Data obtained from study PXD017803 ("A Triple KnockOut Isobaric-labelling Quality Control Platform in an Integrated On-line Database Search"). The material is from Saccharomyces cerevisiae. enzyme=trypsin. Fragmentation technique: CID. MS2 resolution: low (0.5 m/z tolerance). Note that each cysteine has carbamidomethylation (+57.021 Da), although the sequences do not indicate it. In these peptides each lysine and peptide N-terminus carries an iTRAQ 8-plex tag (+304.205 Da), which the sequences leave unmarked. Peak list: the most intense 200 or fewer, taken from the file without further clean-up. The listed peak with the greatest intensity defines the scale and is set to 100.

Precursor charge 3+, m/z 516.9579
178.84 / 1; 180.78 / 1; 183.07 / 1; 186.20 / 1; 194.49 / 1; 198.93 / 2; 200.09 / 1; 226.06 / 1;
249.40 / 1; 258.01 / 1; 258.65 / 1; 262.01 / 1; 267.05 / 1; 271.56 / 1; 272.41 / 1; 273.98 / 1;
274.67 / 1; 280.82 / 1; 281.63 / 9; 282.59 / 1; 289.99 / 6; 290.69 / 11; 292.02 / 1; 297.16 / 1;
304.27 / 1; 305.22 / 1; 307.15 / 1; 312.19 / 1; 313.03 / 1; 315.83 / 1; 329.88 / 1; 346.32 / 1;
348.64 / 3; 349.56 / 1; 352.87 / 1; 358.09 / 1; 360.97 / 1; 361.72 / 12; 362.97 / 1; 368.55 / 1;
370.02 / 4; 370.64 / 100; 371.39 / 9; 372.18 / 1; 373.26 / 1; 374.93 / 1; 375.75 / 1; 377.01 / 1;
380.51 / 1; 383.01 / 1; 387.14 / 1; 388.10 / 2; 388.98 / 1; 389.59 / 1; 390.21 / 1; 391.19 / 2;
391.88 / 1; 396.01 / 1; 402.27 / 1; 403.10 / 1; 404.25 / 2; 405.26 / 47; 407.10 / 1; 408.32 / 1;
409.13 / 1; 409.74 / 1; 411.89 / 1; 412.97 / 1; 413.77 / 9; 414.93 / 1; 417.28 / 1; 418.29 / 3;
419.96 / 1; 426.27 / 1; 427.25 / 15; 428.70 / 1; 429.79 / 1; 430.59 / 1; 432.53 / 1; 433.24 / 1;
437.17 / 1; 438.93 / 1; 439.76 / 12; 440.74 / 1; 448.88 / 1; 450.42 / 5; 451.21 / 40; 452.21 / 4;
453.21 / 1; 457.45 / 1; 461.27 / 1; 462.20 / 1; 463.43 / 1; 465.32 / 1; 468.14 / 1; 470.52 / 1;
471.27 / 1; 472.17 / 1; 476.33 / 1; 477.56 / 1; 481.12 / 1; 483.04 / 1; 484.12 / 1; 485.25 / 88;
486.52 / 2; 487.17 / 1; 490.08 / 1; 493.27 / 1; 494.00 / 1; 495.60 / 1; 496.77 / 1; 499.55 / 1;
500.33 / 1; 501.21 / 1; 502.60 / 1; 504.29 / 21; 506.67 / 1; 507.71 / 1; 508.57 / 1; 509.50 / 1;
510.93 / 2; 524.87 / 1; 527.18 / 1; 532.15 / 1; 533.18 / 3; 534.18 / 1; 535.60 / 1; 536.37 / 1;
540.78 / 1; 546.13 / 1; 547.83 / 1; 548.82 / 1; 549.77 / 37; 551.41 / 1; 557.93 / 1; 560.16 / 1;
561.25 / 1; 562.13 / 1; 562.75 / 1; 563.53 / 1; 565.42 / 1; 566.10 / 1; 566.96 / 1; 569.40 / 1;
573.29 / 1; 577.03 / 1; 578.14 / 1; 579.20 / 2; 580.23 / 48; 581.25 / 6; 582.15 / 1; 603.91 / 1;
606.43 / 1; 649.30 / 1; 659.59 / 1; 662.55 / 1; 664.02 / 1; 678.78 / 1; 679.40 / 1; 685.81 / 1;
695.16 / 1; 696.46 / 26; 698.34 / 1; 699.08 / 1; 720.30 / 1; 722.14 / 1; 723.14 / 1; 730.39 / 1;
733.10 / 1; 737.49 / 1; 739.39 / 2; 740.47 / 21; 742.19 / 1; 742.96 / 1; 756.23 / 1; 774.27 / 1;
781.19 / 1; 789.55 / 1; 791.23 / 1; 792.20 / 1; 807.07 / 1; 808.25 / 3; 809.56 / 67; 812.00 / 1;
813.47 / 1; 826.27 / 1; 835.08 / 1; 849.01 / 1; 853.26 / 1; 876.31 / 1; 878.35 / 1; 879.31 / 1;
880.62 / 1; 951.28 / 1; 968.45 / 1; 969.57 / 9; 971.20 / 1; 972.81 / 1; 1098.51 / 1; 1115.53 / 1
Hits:
- VEYICEK, very high
PTMs: only the fixed ones; Formula: C55[13C]14H113N15[15N]2O20S; Share of listed intensity explained: 78%; Cleavages seen: 5 of 6; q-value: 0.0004; Protein's organism: Saccharomyces cerevisiae
Interpreted peaks:
* 290.69 = y2(2+)
* 370.64 = y3(2+)
* 404.25 = b1
* 405.26 = b4(2+)
* 418.29 = y4-H2O(2+)
* 427.25 = y4(2+)
* 451.21 = y1
* 452.21 = y1 13C
* 485.25 = b5(2+)
* 549.77 = b6(2+)
* 580.23 = y2
* 581.25 = y2 13C
* 696.46 = b3
* 740.47 = y3
* 809.56 = b4
* 969.57 = b5